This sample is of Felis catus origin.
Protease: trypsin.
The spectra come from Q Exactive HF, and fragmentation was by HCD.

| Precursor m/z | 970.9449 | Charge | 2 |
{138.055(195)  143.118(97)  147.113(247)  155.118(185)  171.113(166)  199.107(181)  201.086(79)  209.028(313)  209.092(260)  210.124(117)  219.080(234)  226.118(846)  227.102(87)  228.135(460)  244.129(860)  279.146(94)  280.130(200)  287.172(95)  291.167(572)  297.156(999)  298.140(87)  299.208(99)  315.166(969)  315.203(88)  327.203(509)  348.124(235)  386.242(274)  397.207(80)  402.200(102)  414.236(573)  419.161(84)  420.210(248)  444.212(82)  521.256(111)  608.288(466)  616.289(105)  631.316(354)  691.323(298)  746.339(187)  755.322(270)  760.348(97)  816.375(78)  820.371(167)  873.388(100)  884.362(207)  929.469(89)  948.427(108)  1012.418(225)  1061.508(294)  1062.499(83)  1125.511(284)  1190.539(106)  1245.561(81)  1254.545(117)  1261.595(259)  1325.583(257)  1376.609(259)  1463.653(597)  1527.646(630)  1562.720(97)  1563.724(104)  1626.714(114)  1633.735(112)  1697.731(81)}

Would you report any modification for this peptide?
Yes, report oxidation on M12.

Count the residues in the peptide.
Residues: 18.

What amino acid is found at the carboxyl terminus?
Lysine, K.

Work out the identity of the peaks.
| m/z | ion |
|---|---|
| 143.118 | internal AV-CO |
| 147.113 | y1 |
| 171.113 | internal AV |
| 201.086 | internal AE |
| 226.118 | b2-H2O |
| 227.102 | b2-NH3 |
| 244.129 | b2 |
| 287.172 | a3 |
| 291.167 | y3 |
| 297.156 | b3-H2O |
| 298.140 | b3-NH3 |
| 299.208 | internal KAV |
| 315.166 | b3 |
| 386.242 | a4 |
| 397.207 | b4-NH3 |
| 402.200 | y4-H2O |
| 414.236 | b4 |
| 420.210 | y4 |
| 521.256 | y5 |
| 608.288 | y6 |
| 616.289 | b6 |
| 691.323 | y7-CH4SO |
| 755.322 | y7 |
| 816.375 | b8 |
| 820.371 | y8-CH4SO |
| 884.362 | y8 |
| 929.469 | b9 |
| 948.427 | y9-CH4SO |
| 1012.418 | y9 |
| 1061.508 | y10-CH4SO |
| 1125.511 | y10 |
| 1254.545 | y11 |
| 1261.595 | y12-CH4SO |
| 1325.583 | y12 |
| 1376.609 | y13-CH4SO |
| 1463.653 | y14-CH4SO |
| 1527.646 | y14 |
| 1562.720 | y15-CH4SO |
| 1563.724 | y15-CH4SO isotope |
| 1626.714 | y15 |
| 1697.731 | y16 |

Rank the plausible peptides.
#1 DKAVSDAELQEM[+15.9949]STEGSK 99%

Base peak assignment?
The peak at m/z 297.156 is assigned to b3-H2O, which represents the first 3 residues (DKA), charge 1+ after loss of water.

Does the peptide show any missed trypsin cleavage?
1 left uncut: after K2.

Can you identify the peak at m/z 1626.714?
The peak at m/z 1626.714 belongs to y15, i.e. the last 15 residues (VSDAELQEMSTEGSK), charge 1+.